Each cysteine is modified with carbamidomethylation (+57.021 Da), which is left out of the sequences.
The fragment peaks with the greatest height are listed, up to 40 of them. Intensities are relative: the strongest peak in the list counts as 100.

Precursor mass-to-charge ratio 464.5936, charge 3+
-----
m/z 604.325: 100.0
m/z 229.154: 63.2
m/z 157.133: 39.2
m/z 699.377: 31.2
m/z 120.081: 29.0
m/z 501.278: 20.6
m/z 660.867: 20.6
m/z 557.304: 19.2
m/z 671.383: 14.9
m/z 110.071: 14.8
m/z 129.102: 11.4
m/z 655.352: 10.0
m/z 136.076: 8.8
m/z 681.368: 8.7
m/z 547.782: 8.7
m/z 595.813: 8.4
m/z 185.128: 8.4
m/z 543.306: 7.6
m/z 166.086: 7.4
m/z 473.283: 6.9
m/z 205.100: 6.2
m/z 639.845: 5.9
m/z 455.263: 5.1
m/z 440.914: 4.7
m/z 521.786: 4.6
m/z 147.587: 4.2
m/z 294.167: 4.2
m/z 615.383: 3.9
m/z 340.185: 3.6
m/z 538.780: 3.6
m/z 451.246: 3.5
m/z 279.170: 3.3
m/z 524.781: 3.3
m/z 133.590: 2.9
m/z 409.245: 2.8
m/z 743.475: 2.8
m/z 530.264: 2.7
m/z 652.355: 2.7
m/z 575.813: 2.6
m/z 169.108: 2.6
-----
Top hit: ALGGRGPGGRPHFL (prob. 90%)
Error: +0.6 ppm | Explained intensity: 49% | Species: Homo sapiens | Neutral mass: 1390.759 Da | Order not shown by the fragments: G4-H12, F13-L14
Fragment assignments: y12 2+ = 604.325, a2 = 157.133, imm. F = 120.081, y13 2+ = 660.867, b12 2+ = 557.304, imm. H = 110.071, y12-NH3 2+ = 595.813, b2 = 185.128, y13 3+ = 440.914, y2 = 279.170, y5-NH3 = 652.355, y11 2+ = 575.813

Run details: Sampled organism(s): Homo sapiens. Conditions of this sample: material: prefrontal cortex, sarkosyl-insoluble filament extract; clinical group: FTLD-TDP type C; extract: sarkosyl-insoluble, chymotrypsin digest; fraction: 3. Peptides were generated by digestion with chymotrypsin. Mass spectrometer Q Exactive Plus, fragmentation HCD.